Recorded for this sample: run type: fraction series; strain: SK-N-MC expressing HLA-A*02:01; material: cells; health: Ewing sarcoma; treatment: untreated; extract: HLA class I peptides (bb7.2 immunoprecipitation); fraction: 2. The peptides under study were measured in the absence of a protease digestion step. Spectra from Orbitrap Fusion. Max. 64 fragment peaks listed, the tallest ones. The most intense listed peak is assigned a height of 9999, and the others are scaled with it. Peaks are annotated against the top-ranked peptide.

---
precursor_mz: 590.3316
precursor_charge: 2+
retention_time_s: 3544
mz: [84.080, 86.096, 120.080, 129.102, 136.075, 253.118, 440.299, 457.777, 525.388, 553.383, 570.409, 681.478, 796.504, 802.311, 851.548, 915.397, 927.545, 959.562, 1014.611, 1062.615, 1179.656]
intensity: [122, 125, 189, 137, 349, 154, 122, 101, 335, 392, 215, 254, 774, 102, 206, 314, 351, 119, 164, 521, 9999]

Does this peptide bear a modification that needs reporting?
The answer is no.

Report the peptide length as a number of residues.
Number of residues: 10.

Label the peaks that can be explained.
ion	m/z
precursor	1179.656
b7	796.504
b5	553.383
b8	927.545
Y immonium	136.075
a5	525.388
b6	681.478
y2	253.118
L/I immonium	86.096
b4	440.299
K-NH3 immonium	84.080

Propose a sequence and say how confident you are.
RLIGIKDMYA, 99%

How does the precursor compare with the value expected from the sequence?
Expected m/z 590.3314; deviation +0.4 ppm.